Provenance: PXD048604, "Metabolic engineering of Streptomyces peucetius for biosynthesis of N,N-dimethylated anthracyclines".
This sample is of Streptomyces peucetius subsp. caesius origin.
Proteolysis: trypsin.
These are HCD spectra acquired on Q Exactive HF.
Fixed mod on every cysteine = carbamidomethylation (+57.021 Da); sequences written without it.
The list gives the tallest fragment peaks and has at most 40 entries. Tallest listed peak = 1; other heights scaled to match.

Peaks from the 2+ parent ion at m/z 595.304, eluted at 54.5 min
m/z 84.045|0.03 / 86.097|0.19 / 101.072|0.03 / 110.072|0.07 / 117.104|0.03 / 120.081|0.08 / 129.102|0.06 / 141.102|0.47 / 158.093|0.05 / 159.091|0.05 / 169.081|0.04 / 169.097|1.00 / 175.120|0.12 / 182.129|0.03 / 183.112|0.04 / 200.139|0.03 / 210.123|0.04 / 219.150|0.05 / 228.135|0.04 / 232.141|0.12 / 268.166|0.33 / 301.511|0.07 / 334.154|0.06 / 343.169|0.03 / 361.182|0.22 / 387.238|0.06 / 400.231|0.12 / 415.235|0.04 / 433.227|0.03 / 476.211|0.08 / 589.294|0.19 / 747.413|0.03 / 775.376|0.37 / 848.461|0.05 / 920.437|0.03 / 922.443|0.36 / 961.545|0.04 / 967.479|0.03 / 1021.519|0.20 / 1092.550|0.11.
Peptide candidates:
#1 PAVFWLDEGR (confidence 0.99)
Mods: none
Chemical formula: C56H80N14O15
Intensity explained: 84%
Source protein: Isocitrate dehydrogenase [NADP] (OGH68_02870, A0ABY6I0M4)
Organism: Streptomyces peucetius
Observed mass: 1188.593 Da
Specificity: one end was not made by the enzyme
Annotated peaks: y1 175.120, y2 232.141, y3 361.182, y4 476.211, y5 589.294, y6 775.376, y7 922.443, y8 1021.519, y9 1092.550, b2 169.097, b3 268.166, b4 415.235, y1-NH3 158.093, y3-H2O 343.169, a2 141.102, a4 387.238, internal FW 334.154, internal VFW 433.227, imm E-H2O 84.045, imm L/I 86.097, imm F 120.081, imm W 159.091